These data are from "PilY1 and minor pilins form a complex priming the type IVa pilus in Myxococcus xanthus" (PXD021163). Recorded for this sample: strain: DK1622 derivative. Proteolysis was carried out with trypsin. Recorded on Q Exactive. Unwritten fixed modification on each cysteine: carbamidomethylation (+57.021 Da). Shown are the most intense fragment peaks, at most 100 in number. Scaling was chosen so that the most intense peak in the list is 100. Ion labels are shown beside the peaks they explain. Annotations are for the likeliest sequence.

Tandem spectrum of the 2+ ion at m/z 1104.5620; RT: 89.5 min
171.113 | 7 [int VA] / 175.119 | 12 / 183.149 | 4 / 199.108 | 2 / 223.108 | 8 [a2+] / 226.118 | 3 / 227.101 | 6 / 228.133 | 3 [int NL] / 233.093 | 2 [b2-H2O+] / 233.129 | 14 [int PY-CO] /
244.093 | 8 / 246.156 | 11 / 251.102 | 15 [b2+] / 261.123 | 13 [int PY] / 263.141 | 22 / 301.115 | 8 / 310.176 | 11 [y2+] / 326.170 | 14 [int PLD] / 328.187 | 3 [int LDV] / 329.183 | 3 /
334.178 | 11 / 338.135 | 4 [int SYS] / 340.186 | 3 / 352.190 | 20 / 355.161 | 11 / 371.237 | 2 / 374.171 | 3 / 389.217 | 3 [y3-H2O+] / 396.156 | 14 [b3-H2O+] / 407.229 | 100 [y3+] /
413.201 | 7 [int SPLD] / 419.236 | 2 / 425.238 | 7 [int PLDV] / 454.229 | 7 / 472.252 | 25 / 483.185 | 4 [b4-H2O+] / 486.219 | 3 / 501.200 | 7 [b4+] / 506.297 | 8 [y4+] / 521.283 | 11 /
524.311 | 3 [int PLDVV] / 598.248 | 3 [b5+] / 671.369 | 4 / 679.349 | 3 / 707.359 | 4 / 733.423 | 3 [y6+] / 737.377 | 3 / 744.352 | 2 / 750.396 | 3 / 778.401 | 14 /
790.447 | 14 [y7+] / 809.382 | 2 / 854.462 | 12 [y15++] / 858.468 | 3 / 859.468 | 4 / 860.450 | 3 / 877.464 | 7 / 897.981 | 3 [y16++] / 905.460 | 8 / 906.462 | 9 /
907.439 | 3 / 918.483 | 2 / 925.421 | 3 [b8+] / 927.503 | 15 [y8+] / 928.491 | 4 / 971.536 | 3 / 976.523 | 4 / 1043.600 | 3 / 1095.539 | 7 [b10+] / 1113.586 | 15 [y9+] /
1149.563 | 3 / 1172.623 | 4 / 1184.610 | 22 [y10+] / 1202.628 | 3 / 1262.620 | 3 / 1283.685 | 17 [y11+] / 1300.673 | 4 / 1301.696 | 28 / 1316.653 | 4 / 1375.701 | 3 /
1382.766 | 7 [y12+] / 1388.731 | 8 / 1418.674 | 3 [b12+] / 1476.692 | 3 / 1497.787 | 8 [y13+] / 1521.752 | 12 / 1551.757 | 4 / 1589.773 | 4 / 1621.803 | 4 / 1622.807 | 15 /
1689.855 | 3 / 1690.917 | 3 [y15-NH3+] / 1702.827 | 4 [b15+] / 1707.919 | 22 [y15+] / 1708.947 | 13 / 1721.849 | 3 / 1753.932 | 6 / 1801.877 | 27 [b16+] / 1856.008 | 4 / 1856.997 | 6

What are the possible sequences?
YSYSPLDVVAWHGNLVPYK 0.99